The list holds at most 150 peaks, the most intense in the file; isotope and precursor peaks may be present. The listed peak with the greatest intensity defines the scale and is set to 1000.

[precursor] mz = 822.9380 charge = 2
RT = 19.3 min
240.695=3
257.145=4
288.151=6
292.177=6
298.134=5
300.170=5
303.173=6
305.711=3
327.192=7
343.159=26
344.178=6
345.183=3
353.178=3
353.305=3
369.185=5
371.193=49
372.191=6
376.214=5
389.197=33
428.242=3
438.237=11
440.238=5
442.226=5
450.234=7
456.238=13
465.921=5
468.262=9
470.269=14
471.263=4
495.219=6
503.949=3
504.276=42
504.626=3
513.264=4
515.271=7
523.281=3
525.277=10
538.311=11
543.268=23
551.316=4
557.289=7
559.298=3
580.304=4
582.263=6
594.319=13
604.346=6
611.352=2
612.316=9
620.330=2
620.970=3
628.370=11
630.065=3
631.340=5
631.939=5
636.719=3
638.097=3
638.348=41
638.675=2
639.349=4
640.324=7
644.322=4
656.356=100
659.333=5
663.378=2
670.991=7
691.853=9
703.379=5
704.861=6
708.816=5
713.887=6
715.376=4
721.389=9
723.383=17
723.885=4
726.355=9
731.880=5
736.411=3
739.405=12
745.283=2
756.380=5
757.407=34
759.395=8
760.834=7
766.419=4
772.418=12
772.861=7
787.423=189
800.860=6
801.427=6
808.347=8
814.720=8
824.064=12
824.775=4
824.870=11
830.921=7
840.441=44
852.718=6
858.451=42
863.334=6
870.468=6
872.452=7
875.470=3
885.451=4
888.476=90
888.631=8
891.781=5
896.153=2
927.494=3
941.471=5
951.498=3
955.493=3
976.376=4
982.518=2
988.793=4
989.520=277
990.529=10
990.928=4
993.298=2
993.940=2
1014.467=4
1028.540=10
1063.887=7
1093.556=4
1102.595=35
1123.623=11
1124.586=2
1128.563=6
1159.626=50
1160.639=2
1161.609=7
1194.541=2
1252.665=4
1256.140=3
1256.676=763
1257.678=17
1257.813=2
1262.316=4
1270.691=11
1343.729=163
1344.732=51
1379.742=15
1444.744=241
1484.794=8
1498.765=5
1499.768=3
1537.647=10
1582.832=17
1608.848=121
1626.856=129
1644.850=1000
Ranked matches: {"TVTSPGITTPSVQTQK": "very strong"}
PTMs: none; Elemental formula: C70H121N19O26; Precursor error: -7.0 ppm; Explained intensity: 55%; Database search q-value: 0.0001; Source protein: Actin binding protein (PDIGIT_LOCUS5228, A0A9W4XHU7); Residues: 428-443; Species: Periconia digitata; Precursor neutral mass: 1643.861 Da; Specificity: one end was not made by the enzyme
Identified fragments: 376.214 -> y3, 504.276 -> y4, 787.423 -> y7, 888.476 -> y8, 989.520 -> y9, 1102.595 -> y10, 1159.626 -> y11, 1256.676 -> y12, 1343.729 -> y13, 1444.744 -> y14, 772.418 -> y15++, 389.197 -> b4, 543.268 -> b6, 656.356 -> b7, 757.407 -> b8, 858.451 -> b9, 955.493 -> b10, 1498.765 -> b15, 870.468 -> y8-H2O, 620.330 -> y12-NH3++, 713.887 -> y14-H2O++, 371.193 -> b4-H2O, 638.348 -> b7-H2O, 739.405 -> b8-H2O, 840.441 -> b9-H2O, 288.151 -> VTS internal, 343.159 -> TSPG internal, 513.264 -> PSVQT internal, 639.349 -> b7-H2O iso1, 990.529 -> y9 iso1, 1160.639 -> y11 iso1, 1257.678 -> y12 iso1, 1344.732 -> y13 iso1, 1499.768 -> b15 iso1

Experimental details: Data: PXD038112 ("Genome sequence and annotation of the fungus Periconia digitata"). Material from Periconia digitata was analysed. Conditions of this sample: strain: Y3 (CNCM I-4278); material: mycelium. Proteolytic enzyme: trypsin. The mass spectrometer used for acquisition was timsTOF Pro.